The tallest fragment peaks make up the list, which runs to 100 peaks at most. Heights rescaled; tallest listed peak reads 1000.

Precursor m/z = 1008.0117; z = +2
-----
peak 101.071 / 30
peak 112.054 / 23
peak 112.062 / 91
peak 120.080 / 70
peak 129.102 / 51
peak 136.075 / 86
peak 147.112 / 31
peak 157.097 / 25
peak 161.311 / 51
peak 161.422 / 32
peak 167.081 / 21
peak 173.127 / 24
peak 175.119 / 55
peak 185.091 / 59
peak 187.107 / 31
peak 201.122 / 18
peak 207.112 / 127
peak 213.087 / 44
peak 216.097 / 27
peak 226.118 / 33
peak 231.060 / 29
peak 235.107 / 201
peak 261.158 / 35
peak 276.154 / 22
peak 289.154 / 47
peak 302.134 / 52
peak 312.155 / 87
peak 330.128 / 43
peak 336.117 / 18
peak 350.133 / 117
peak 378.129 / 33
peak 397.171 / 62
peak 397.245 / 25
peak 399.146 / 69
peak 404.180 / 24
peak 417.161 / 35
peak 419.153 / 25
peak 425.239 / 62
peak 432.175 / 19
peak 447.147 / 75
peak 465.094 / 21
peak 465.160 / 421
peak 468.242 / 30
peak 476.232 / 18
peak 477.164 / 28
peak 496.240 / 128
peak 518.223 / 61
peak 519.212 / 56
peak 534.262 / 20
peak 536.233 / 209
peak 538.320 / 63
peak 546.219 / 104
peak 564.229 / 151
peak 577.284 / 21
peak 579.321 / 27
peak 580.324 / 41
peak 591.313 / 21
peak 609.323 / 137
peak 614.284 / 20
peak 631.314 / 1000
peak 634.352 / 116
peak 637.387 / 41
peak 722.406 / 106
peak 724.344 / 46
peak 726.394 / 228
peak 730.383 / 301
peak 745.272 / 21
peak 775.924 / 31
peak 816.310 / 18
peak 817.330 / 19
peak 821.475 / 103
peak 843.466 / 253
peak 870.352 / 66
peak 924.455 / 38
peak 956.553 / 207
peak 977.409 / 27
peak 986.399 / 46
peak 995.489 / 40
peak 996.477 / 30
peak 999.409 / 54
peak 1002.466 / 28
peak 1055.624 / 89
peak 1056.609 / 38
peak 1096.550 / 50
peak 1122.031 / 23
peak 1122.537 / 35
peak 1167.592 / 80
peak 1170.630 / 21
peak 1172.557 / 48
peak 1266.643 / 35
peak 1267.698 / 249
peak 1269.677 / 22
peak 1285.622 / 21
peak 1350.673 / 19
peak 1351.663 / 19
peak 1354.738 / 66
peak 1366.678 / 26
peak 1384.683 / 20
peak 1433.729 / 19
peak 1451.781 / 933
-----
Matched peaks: y1+ (175.119), y6+ (534.262), y7+ (631.314), y8+ (730.383), y9+ (843.466), y10+ (956.553), y11+ (1055.624), y13+ (1267.698), y13++ (634.352), y14+ (1354.738), y15+ (1451.781), y15++ (726.394), y16++ (775.924), b2+ (235.107), b3+ (350.133), b4+ (465.160), b5+ (564.229), b12+ (1285.622), b13+ (1384.683), y7-NH3+ (614.284), b4-H2O+ (447.147), b5-H2O+ (546.219), b13-H2O+ (1366.678), a2+ (207.112), a5+ (536.233), internal PS-CO (157.097), internal PS-H2O (167.081), internal PS (185.091), internal PD (213.087), internal DD (231.060), internal DVP (312.155), internal DDV (330.128), internal FDD (378.129), internal PSPD (397.171), internal PDVI (425.239), internal PSPDV (496.240), internal PDVII (538.320), internal PSPDVI (609.323), internal PDVIIV (637.387), immonium F (120.080)
Assignment: SFDDVPSPDVIIVPGGSGTR, probability 99%
Modifications: none
Mass error: +4.0 ppm
Protein match: DJ-1/PfpI domain-containing protein (AXG93_1275s1420, A0A176VN50)
Termini: one end was not made by the enzyme
Residues the ladder does not order: S1-F2, P8-D9, G15-T19

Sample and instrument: Biological source: Marchantia polymorpha. The peptides result from digestion with trypsin. MS/MS on Q Exactive Plus, fragmentation by HCD.